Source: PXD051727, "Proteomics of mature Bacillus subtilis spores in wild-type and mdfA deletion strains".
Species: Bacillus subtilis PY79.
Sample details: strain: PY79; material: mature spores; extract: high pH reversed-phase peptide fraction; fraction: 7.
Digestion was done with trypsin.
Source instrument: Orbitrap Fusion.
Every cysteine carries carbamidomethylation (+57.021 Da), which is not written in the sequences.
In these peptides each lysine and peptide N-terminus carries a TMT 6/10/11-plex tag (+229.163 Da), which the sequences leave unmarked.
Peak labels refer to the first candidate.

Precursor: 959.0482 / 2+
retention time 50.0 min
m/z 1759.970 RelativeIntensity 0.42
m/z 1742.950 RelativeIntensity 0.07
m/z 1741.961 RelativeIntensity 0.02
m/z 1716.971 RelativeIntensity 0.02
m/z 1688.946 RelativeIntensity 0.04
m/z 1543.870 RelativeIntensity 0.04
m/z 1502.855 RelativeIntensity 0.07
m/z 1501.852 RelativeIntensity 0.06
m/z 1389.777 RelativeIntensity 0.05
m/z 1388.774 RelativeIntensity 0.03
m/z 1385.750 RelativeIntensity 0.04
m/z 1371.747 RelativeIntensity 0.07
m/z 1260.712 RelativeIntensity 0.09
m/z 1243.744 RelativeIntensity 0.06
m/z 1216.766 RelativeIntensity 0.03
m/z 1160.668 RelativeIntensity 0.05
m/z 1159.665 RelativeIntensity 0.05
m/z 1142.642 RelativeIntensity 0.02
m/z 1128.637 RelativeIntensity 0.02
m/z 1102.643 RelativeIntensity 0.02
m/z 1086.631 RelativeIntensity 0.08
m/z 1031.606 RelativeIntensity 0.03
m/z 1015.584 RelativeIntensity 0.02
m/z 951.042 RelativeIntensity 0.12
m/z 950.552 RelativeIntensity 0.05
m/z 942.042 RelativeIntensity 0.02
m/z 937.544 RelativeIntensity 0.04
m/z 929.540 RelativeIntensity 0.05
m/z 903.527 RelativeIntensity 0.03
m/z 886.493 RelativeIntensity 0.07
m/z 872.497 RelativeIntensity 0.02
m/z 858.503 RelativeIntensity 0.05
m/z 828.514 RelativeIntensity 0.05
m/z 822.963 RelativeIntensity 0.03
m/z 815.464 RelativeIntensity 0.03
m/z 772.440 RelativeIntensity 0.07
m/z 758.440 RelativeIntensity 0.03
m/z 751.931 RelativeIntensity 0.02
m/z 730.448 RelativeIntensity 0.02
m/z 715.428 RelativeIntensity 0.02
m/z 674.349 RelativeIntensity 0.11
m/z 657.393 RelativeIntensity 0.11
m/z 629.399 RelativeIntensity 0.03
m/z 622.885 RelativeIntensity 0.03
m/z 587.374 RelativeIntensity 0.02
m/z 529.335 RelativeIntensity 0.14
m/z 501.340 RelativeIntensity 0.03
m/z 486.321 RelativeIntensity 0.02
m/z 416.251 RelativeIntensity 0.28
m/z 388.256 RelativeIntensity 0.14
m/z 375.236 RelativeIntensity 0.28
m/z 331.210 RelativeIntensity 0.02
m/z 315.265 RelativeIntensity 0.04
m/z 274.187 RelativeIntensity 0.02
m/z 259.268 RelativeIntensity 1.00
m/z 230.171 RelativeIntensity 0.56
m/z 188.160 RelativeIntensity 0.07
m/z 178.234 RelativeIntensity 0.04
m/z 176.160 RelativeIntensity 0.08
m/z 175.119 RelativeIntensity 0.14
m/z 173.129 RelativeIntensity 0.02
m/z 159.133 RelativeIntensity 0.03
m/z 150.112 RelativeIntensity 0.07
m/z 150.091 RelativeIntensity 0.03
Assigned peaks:
- 175.119: y1
- 274.187: y2
- 375.236: y3
- 674.349: y6
- 1031.606: y7
- 1102.643: y8
- 1159.665: y9
- 1260.712: y10
- 1388.774: y11
- 1501.852: y12
- 416.251: b1
- 529.335: b2
- 657.393: b3
- 758.440: b4
- 815.464: b5
- 886.493: b6
- 1142.642: y9-NH3
- 1371.747: y11-NH3
- 388.256: a1
- 501.340: a2
- 629.399: a3
- 730.448: a4
- 858.503: a6
- 486.321: GAK internal
- 587.374: TGAK internal
- 230.171: cleaved tag
- 1160.668: y9 iso1
- 1502.855: y12 iso1
Candidate: WLQTGAKPSDTVR
Confidence: 99%
PTMs: only the fixed ones | Precursor error: -3.5 ppm | Intensity explained: 47% | Bonds covered: 10 of 12 | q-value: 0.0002 | Source protein: Small ribosomal subunit protein bS16 (rpsP, P21474) | Position in protein: 59-71 | Taxon: Bacillus subtilis